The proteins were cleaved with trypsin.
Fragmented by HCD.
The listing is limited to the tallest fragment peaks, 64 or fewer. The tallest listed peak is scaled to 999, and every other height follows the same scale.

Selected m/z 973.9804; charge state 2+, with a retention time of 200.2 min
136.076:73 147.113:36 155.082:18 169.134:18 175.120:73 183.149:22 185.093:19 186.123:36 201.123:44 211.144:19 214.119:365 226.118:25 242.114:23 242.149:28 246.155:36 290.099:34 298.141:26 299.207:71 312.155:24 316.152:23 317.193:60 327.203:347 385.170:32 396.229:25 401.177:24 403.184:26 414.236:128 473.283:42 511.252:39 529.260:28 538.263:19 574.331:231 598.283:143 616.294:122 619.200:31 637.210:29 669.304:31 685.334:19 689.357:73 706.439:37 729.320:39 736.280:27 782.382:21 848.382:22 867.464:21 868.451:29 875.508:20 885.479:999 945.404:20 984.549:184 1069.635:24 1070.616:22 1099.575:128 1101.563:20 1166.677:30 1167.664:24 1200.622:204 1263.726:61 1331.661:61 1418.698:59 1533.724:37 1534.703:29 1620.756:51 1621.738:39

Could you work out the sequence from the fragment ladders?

The precursor's neutral mass is 1945.946 Da, given m/z 973.9804 and charge 2+.

We read the y series from the C-terminus, starting from water plus a proton (19.018):
y1 175.120: +156.102 = R
y2 246.155: +71.035 = A
y3 317.193: +71.038 = A
y? 473.283: +156.090 = possibly R, or G + V (order not shown)
y? 574.331: +101.048 = T
y? 689.357: +115.026 = D
y? 885.479: +196.122 = possibly P + V (order not shown)
y? 984.549: +99.070 = V
y? 1099.575: +115.026 = D
y? 1200.622: +101.047 = T
y? 1331.661: +131.039 = M
y? 1418.698: +87.037 = S
y? 1533.724: +115.026 = D
y? 1620.756: +87.032 = S
Subtract the last y ion from the whole peptide (MH+): 326.20 = residues not identified by this step

b series, N-terminal end first, starting from the mass of a proton (1.007):
b2 214.119: +213.112 = possibly G + R, or N + V (order not shown)
b3 327.203: +113.084 = L/I
b4 414.236: +87.033 = S
b5 529.260: +115.024 = D
b6 616.294: +87.034 = S
b8 848.382: +232.088 = possibly M + T (order not shown)

These singly charged ions give only part of the sequence: [213.112 Da]LSDSMTDV[196.122 Da]DT[156.090 Da]AAR. L = Leu or Ile.

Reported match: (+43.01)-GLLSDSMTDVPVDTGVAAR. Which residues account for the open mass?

(+43.01)-GL accounts for the 213.112 gap (calc. 213.111).
PV accounts for the 196.122 gap (calc. 196.121).
GV accounts for the 156.090 gap (calc. 156.090).
The whole peptide comes to 1945.942 Da, against 1945.946 measured.

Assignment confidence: 0.99
Interpreted peaks:
y1+	175.120
a2+	186.123
internal LS	201.123
b2+	214.119
internal VAA	242.149
y2+	246.155
internal SDS	290.099
internal LSD-H2O	298.141
a3+	299.207
internal DVP	312.155
internal LSD	316.152
y3+	317.193
b3+	327.203
internal LSDS	403.184
b4+	414.236
y5+	473.283
b5-H2O+	511.252
b5+	529.260
y6+	574.331
b6-H2O+	598.283
b6+	616.294
y7+	689.357
b7-H2O+	729.320
b8+	848.382
y9-H2O+	867.464
y9-NH3+	868.451
y9+	885.479
b9-H2O+	945.404
y10+	984.549
y11+	1099.575
y12+	1200.622
y13+	1331.661
y14+	1418.698
y15+	1533.724
y16+	1620.756